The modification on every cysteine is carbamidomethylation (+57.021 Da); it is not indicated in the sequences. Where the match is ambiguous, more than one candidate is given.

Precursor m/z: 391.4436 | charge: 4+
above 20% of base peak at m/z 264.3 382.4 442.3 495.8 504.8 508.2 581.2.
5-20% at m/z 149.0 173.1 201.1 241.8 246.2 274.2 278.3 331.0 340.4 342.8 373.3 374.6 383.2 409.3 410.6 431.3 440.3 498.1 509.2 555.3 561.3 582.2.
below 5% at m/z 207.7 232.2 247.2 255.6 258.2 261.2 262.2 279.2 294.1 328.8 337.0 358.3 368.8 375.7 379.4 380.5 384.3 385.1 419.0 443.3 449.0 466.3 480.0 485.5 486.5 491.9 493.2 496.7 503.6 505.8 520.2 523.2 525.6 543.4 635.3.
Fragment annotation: 635.3: y5 | 440.3: y7^2 +ED | 504.8: y8^2 +E | 374.6: y9^3 +L | 442.3: b4 | 555.3: b5 +L | 431.3: y7-H2O^2 | 278.3: y2 or b5^2 | 443.3: b4 isotope
Call: AKEILEEDHYGMK 99%
Chemical formula: C68H107N17O23S | Precursor mass error: +0.4 ppm | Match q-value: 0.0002

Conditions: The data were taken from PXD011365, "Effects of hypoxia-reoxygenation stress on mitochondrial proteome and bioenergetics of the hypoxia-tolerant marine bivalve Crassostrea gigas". Organism: Magallana gigas. Recorded for this sample: material: gill mitochondria; extract: phosphoprotein-enriched mitochondrial proteins. The protease used was trypsin. Low-resolution MS/MS; allow 0.5 m/z on fragment masses.